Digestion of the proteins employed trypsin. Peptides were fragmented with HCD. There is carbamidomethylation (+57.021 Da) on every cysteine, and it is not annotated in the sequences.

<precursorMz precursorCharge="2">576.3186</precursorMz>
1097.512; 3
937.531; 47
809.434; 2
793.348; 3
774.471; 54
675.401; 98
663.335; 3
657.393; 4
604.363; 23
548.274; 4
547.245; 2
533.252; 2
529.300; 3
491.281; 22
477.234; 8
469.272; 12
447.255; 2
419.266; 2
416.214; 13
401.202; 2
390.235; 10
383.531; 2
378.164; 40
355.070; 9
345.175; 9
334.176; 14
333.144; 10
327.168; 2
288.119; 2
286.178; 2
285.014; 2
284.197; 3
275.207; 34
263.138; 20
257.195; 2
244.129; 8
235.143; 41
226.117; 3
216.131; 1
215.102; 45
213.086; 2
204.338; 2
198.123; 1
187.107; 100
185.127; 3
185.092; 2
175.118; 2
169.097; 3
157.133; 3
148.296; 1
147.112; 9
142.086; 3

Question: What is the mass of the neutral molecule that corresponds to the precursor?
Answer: Taking the proton mass 1.00728 off the m/z and then multiplying by 2 gives 1150.623 Da.

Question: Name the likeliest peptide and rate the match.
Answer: DVYVAITDKK (0.99)

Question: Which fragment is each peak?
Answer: 147.112: y1; 157.133: AI-CO internal; 185.127: AI internal; 187.107: a2; 215.102: b2; 235.143: VY-CO internal; 244.129: DK internal; 257.195: y2-H2O; 263.138: VY internal; 275.207: y2; 284.197: VAI internal; 286.178: AIT internal; 327.168: TDK-H2O internal; 334.176: YVA internal; 345.175: TDK internal; 378.164: b3; 390.235: y3; 401.202: AITD internal; 447.255: YVAI internal; 469.272: y8(2+); 477.234: b4; 491.281: y4; 548.274: b5; 604.363: y5; 657.393: y6-H2O; 675.401: y6; 774.471: y7; 937.531: y8